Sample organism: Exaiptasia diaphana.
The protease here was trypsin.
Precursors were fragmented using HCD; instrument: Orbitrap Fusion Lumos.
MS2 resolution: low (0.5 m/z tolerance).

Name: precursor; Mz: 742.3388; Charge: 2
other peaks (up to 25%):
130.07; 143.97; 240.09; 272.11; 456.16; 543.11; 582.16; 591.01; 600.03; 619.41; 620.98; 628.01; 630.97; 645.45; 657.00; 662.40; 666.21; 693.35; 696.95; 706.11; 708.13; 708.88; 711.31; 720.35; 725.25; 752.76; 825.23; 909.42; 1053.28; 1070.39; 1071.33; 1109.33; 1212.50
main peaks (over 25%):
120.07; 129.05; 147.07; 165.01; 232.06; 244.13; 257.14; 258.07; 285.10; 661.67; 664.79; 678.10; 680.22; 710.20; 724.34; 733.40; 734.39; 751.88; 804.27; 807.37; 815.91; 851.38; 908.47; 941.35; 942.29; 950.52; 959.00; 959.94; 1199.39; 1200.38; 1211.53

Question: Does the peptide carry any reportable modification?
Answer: Yes, it has carbamidomethylation on the N-terminus.

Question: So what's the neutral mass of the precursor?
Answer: 1482.663 Da, where the mass equals 2 times (m/z − 1.00728).

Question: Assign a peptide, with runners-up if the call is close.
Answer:
1. [+57.0215]-NIEEHANEDVEK: probable

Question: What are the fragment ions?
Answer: 129.05 = y1-H2O, 143.97 = a1, 147.07 = y1, 257.14 = a2, 285.10 = b2, 543.11 = b4, 657.00 = y11++, 680.22 = b5, 804.27 = y7, 941.35 = y8, 942.29 = y8 M+1, 1070.39 = y9, 1071.33 = y9 M+1, 1109.33 = b9, 1199.39 = y10, 1200.38 = y10 M+1

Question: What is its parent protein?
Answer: Ras-related protein Rab-10 (A0A913XR21), residues 106 to 117.

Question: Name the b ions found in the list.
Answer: b2, b4, b5 and b9.

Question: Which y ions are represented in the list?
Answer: y1, y7, y8, y9, y10 and y11.

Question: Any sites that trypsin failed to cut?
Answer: None were missed.